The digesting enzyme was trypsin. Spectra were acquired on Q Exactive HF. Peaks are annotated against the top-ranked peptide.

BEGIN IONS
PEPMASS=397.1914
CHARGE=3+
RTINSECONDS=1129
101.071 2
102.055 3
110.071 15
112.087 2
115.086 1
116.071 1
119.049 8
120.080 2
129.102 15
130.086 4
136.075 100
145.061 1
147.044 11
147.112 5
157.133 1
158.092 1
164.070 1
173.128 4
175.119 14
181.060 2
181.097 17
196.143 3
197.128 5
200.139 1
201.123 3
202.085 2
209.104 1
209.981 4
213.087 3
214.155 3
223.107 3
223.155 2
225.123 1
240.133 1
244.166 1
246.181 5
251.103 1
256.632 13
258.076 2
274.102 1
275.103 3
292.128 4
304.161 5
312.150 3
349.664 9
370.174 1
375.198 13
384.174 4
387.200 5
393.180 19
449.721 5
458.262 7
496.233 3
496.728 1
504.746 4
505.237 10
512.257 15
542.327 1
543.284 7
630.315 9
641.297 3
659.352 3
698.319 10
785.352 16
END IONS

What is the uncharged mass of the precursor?
1188.552 Da, found by subtracting 1.00728 from the m/z and multiplying the difference by 3.

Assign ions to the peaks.
immonium Q 101.071 | immonium E 102.055 | immonium H 110.071 | immonium R-NH3 112.087 | immonium Y 136.075 | int(SG) 145.061 | y1-NH3+ 158.092 | int(LS-CO) 173.128 | y1+ 175.119 | int(LS) 201.123 | int(HA) 209.104 | y4++ 256.632 | int(SGE) 274.102 | b2-NH3+ 275.103 | b2+ 292.128 | y2+ 304.161 | y5-H2O++ 312.150 | y6++ 349.664 | y3+ 375.198 | y7-H2O++ 384.174 | b3-H2O+ 387.200 | y7++ 393.180 | y8++ 449.721 | y9-H2O++ 504.746 | y9-NH3++ 505.237 | y4+ 512.257 | y5+ 641.297 | y6+ 698.319 | y7+ 785.352

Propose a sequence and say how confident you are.
YQLSGEHAER (confidence 0.99)